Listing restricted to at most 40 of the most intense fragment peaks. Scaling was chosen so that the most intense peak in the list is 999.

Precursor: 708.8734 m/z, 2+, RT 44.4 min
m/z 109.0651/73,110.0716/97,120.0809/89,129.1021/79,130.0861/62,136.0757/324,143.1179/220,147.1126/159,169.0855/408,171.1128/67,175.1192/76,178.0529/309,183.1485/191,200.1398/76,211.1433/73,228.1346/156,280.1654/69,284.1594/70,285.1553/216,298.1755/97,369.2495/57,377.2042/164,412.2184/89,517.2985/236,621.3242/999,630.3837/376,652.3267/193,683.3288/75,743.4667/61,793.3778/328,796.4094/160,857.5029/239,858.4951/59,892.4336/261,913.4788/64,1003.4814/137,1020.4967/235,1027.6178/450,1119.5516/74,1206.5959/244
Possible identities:
1) LPSVQVGDPFTEK - 0.99
Formula: C64H101N15O21; Mass error: +1.8 ppm; Cleavages seen: 9 of 12; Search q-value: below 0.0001; Protein: Phosphoribosylformylglycinamidine synthase subunit PurL (purL, A0A9R0UED3); Position in protein: 262-274; Protein's organism: Amycolatopsis mediterranei; Residues whose order the peaks leave open: G7-D8, P9-F10, T11-E12
Ions assigned: 120.08: immonium F, 129.10: y1-H2O, 130.09: y1-NH3, 147.11: y1, 183.15: a2, 200.14: int(VQ-CO), 211.14: b2, 228.13: int(VQ), 280.17: b3-H2O, 284.16: int(PSV), 285.16: int(QVG), 298.18: b3, 377.20: y3, 412.22: int(PSVQ), 621.32: y5, 652.33: y12²⁺, 793.38: y7, 796.41: b8, 892.43: y8, 1003.48: y9-NH3, 1020.50: y9, 1119.55: y10, 1206.60: y11

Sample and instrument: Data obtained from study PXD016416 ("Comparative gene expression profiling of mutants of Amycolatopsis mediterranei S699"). Sample: Amycolatopsis mediterranei S699. Cells lysed in SDS/DTT buffer with heat-freeze cycles and bead beating, acetone/TCA precipitation, trypsin digestion (in-solution or in-gel), nanoLC C18 reversed-phase with data-dependent MS/MS on an Orbitrap. Experimental condition: material: cells. The proteins had been digested by trypsin. The mass spectrometer used for acquisition was Q Exactive.